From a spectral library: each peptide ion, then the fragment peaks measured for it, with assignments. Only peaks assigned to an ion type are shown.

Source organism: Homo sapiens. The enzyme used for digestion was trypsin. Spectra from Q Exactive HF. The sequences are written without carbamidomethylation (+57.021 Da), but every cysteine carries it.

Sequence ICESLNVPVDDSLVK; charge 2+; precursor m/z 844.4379
mz 147.112 abund 33 y_1
mz 246.126 abund 26 a_2
mz 246.180 abund 12 y_2
mz 274.120 abund 41 b_2
mz 312.154 abund 23 int. PVD
mz 315.165 abund 15 int. SLN
mz 377.110 abund 17 int. CES
mz 403.162 abund 11 b_3
mz 444.204 abund 17 int. ESLN
mz 446.291 abund 15 y_4
mz 472.190 abund 18 b_4-18
mz 490.200 abund 12 b_4
mz 561.319 abund 12 y_5
mz 627.298 abund 12 int. PVDDSL
mz 758.394 abund 12 y_7-17
mz 872.463 abund 100 y_8
mz 971.534 abund 10 y_9
mz 972.542 abund 13 y_9 M+1
mz 1085.569 abund 25 y_10
mz 1285.667 abund 12 y_12
Estimated probability: 0.90

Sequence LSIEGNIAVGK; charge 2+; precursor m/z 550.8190
mz 147.113 abund 23 y_1
mz 157.133 abund 16 int. IA-28
mz 173.128 abund 100 a_2
mz 183.112 abund 14 b_2-18
mz 185.129 abund 16 int. IA
mz 201.122 abund 44 b_2
mz 204.135 abund 32 y_2
mz 215.139 abund 21 int. IE-28
mz 243.132 abund 13 int. IE
mz 303.205 abund 26 y_3
mz 330.165 abund 9 int. SIE
mz 374.242 abund 41 y_4
mz 487.325 abund 9 y_5
mz 658.391 abund 51 y_7
mz 787.429 abund 59 y_8
mz 900.504 abund 21 y_9
mz 987.560 abund 13 y_10
Estimated probability: 0.99